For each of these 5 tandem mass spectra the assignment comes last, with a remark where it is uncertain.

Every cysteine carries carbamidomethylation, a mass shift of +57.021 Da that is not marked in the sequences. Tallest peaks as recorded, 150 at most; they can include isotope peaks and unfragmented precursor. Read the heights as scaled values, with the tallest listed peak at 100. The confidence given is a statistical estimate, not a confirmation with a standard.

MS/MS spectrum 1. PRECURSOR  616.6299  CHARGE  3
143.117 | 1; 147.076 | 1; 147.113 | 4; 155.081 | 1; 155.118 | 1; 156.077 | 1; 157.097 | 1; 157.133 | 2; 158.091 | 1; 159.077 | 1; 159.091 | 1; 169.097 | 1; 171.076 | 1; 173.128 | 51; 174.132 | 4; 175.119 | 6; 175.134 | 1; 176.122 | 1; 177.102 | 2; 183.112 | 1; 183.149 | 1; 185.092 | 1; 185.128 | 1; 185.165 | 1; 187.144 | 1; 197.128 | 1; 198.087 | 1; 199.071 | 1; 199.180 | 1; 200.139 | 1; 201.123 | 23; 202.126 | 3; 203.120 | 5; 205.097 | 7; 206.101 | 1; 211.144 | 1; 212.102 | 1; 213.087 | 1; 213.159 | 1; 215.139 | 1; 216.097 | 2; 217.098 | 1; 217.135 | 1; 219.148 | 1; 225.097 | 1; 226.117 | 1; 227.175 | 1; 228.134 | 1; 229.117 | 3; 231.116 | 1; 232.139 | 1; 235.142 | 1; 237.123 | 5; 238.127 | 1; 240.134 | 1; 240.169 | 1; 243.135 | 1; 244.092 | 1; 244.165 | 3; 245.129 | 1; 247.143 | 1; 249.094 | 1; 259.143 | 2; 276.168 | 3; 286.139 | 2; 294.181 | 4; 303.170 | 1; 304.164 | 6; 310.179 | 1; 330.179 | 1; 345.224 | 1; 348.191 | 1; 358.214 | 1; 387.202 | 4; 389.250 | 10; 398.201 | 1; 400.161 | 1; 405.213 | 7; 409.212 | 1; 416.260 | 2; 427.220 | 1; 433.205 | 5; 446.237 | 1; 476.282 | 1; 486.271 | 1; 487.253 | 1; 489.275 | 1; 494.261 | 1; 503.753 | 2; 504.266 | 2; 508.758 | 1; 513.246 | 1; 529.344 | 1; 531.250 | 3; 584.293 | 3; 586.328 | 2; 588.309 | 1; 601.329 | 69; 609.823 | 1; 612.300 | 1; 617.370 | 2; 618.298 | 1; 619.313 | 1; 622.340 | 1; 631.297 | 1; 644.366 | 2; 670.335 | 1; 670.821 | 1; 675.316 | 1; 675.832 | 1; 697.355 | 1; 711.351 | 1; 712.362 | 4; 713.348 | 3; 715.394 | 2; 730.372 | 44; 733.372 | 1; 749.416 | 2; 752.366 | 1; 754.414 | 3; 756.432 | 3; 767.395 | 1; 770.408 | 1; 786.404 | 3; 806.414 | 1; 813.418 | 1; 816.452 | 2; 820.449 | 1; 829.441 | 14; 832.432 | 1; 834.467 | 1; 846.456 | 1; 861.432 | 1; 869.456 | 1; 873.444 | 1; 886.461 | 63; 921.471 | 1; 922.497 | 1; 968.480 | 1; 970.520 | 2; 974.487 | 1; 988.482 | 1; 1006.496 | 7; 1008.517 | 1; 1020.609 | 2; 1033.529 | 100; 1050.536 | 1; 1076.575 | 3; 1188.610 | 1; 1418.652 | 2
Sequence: no reliable match

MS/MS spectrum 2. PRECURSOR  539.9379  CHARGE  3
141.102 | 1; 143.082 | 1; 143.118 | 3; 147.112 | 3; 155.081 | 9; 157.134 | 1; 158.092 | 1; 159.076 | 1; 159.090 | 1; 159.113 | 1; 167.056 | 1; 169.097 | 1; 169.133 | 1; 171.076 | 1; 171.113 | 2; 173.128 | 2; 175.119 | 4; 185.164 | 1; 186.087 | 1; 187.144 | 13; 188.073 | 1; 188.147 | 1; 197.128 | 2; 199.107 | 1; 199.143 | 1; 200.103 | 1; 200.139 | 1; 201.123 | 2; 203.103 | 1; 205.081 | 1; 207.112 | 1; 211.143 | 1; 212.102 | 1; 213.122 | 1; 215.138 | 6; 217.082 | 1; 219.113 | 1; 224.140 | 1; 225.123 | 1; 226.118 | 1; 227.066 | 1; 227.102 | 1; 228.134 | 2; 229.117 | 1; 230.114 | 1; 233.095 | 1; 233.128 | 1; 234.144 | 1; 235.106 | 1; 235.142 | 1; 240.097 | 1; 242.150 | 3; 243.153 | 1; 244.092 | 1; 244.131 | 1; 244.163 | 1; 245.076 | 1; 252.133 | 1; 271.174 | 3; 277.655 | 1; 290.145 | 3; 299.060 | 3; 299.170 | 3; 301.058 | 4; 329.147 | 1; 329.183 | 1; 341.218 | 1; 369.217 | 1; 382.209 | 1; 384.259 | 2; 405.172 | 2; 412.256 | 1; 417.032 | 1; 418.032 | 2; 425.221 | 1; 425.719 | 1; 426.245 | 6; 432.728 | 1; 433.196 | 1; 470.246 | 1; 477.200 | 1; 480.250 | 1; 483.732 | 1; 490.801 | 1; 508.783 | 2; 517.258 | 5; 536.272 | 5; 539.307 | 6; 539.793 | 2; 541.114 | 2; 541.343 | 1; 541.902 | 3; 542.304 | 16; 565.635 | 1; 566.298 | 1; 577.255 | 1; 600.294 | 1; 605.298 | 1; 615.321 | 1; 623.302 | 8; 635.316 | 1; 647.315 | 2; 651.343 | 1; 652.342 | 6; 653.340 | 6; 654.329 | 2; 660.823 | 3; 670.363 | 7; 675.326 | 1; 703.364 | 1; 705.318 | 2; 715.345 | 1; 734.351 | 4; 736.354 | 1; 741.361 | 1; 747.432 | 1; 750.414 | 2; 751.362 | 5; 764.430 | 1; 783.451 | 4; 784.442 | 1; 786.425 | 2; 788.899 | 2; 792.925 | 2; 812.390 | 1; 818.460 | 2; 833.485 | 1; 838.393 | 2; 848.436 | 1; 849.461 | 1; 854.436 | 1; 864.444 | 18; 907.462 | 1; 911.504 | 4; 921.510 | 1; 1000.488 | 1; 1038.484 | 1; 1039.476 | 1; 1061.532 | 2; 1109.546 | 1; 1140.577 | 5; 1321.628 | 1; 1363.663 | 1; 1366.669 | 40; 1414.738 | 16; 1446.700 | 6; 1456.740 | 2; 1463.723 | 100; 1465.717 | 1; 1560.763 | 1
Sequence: GPPPELQPQPEGPPR and a sodium ion in place of a proton (+21.982 Da), position not fixed by the fragments [0.90]
Taxon: Homo sapiens
Ions assigned:
155.081	b2
158.092	y1-NH3
175.119	y1
199.107	internal PE-CO
224.140	a3
226.118	internal QP
227.102	internal PE
242.150	internal LQ
243.153	internal LQ isotope
252.133	b3
426.245	y4
635.316	y11²⁺
652.342	y6
675.326	y12-NH3²⁺
1366.669	y12
1446.700	y13-NH3
1463.723	y13
1560.763	y14

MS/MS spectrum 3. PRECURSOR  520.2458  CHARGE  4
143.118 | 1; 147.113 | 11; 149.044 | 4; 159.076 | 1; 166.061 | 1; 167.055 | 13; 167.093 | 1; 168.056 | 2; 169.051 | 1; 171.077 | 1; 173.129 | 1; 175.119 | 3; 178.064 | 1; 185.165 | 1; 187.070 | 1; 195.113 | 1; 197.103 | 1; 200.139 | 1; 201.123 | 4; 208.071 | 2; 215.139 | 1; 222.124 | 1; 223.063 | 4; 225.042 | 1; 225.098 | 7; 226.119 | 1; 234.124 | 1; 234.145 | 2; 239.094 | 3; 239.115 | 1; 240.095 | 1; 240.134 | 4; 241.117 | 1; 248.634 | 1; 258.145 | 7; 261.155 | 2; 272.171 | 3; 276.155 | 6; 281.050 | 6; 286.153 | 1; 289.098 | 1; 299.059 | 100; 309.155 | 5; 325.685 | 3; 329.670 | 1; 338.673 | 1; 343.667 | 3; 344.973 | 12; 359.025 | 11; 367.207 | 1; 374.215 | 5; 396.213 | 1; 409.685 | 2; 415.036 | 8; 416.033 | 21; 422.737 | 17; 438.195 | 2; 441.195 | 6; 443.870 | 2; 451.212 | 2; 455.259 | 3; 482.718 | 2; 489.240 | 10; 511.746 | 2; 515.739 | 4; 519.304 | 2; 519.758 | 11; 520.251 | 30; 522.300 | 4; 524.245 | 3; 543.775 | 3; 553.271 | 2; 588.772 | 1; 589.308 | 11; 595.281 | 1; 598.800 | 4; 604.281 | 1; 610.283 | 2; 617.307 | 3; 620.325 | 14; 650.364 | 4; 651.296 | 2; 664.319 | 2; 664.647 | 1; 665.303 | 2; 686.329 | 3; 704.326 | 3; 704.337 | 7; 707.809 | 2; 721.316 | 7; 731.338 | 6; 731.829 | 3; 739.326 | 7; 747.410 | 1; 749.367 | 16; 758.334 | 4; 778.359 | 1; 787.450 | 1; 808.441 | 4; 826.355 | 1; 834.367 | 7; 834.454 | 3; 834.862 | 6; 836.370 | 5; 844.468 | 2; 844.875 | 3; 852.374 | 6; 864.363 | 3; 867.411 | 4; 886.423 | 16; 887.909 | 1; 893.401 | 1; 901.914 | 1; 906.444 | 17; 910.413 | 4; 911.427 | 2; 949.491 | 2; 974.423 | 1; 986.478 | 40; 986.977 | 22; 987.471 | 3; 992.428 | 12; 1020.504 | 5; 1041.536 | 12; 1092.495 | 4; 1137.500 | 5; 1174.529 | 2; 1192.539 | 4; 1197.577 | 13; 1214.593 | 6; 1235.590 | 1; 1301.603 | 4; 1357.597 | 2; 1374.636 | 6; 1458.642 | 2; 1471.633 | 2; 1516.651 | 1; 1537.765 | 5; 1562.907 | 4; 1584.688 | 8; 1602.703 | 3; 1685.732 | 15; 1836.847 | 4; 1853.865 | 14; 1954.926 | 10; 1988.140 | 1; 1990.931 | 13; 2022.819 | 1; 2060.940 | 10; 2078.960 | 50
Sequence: SHK(+14.02)SYSCQVTHEGSTVEK [0.85]
Chemical formula: C86H136N26O32S
Calculated mass: 2076.9535 Da
Precursor mass error: +0.3 ppm
Matched intensity: 31%
Taxon: Homo sapiens
Order not fixed by the main ion series: S4-Y5, V9-T10
Ions assigned:
147.113	y1
197.103	a2
225.098	b2
258.145	y2-H2O
276.155	y2
309.155	b5²⁺
343.667	b6-H2O²⁺
367.207	b3
443.870	b11³⁺
515.739	parent-H2O⁴⁺
543.775	y10²⁺
589.308	a5
598.800	y11-H2O²⁺
617.307	b5
620.325	y6
664.319	y17³⁺
665.303	b11²⁺
686.329	b6-H2O
704.337	b6
721.316	b12-NH3²⁺
731.338	y13²⁺
749.367	y7
758.334	b13²⁺
836.370	a7
852.374	b15²⁺
864.363	b7
886.423	y8
893.401	b16-NH3²⁺
901.914	b16²⁺
974.423	b8-H2O
992.428	b8
1174.529	b10-H2O
1192.539	b10
1197.577	y11-NH3
1214.593	y11
1357.597	y12-NH3
1374.636	y12
1458.642	b12
1584.688	b14-H2O
1602.703	b14
1685.732	b15-H2O
1836.847	y16-NH3
1853.865	y16
1990.931	y17

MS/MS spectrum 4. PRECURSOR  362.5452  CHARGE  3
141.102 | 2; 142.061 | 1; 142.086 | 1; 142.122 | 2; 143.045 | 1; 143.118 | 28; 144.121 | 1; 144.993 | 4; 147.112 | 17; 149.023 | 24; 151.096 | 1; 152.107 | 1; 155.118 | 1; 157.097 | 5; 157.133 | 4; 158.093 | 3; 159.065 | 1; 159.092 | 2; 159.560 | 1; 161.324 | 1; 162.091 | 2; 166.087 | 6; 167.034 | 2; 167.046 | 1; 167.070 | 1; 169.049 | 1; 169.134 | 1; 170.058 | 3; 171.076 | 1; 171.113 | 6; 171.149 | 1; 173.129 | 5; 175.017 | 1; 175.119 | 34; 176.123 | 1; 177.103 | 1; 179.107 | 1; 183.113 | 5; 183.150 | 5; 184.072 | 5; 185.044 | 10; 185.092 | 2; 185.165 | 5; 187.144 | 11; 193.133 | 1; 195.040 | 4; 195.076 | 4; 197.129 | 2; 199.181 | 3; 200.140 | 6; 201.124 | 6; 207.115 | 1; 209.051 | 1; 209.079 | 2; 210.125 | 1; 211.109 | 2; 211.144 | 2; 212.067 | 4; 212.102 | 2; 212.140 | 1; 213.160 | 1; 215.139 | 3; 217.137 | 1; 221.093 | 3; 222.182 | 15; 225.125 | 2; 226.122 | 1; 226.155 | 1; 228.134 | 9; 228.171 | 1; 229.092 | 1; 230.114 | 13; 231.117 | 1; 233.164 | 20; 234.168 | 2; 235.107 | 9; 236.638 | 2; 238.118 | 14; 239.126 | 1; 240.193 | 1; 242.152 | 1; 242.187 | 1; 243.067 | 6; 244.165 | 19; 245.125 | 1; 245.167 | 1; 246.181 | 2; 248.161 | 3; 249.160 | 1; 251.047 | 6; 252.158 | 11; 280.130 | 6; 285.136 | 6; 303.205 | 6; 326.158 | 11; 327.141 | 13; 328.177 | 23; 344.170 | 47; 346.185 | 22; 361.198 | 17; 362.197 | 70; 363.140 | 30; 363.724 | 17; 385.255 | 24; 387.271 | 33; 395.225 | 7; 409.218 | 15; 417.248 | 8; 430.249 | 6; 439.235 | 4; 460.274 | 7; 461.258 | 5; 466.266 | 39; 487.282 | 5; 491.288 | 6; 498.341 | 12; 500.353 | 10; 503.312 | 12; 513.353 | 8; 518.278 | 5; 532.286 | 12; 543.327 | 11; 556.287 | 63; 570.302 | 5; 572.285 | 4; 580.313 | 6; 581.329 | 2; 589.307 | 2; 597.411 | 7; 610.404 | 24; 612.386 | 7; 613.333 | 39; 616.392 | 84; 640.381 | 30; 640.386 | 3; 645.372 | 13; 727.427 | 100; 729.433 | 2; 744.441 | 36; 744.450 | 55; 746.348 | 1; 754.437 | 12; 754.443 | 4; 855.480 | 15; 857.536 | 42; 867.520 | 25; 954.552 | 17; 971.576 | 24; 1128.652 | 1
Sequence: NNIQLK(+14.02)WR [0.90]
Chemical formula: C49H80N16O12
Calculated mass: 1084.6142 Da
Precursor mass error: -0.4 ppm
Matched intensity: 29%
Taxon: Homo sapiens
Order not fixed by the main ion series: K6-W7
Ions assigned:
158.093	y1-NH3
159.092	W immonium
175.119	y1
176.123	y1 isotope
212.067	b2-NH3
229.092	b2
252.158	y3²⁺
344.170	y2-NH3
503.312	y3
616.392	y4
727.427	y5-NH3
744.450	y5
857.536	y6
954.552	y7-NH3
971.576	y7

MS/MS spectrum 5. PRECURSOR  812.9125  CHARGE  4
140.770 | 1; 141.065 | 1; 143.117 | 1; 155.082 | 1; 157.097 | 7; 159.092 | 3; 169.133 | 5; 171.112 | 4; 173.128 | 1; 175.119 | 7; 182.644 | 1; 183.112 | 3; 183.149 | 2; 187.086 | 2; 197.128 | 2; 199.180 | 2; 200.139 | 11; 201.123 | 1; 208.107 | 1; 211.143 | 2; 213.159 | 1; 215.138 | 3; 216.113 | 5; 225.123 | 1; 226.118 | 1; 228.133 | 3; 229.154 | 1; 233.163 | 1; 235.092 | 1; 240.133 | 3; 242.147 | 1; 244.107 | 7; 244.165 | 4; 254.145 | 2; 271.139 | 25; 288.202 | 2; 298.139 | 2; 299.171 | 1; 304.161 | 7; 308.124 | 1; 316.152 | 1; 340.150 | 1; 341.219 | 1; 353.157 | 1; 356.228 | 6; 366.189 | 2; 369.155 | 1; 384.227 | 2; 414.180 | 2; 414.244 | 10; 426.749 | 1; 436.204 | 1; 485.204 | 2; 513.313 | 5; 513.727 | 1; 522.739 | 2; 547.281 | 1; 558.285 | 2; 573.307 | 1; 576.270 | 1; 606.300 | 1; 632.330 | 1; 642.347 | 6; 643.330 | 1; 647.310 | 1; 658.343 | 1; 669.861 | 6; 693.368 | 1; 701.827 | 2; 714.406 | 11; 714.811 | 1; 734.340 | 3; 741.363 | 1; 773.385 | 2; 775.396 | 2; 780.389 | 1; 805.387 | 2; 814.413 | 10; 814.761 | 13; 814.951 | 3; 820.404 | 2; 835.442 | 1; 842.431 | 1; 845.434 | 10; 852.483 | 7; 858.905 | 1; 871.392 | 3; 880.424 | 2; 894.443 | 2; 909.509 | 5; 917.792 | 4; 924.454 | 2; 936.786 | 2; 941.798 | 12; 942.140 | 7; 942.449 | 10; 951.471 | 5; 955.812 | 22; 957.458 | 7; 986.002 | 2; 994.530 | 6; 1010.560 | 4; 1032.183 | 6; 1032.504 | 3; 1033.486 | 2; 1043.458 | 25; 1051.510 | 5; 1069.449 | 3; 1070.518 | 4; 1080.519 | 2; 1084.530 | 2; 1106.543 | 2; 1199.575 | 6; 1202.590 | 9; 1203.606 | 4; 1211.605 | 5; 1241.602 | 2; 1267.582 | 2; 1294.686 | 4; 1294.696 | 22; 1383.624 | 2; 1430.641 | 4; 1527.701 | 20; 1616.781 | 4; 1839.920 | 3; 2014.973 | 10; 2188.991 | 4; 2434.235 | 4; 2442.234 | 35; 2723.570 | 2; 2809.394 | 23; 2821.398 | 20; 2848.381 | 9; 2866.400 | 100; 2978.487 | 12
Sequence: GVNIGGAGSYIYEKPLAEGPQVTGPIEVPAAR and a calcium ion in place of two protons (+37.947 Da), position not fixed by the fragments [0.40]
Ions assigned:
157.097	b2
175.119	y1
228.133	internal IGG
240.133	internal PAA
271.139	b3
299.171	internal IGGA
308.124	internal GSY
356.228	a4
384.227	b4
414.244	y4
426.749	y8²⁺
513.313	y5
642.347	y6
852.483	y8
909.509	y9
917.792	y26³⁺
936.786	y27³⁺
955.812	y28³⁺
1010.560	y10
1839.920	y18
2848.381	y28-NH3
2978.487	y29

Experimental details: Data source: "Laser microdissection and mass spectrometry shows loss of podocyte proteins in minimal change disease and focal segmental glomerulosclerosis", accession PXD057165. The sample under study is from Homo sapiens. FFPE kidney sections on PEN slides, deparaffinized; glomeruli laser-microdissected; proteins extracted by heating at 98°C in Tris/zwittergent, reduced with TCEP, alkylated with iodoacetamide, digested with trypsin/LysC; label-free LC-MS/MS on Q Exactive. Cleaved with trypsin. What were the spectra measured on? Q Exactive.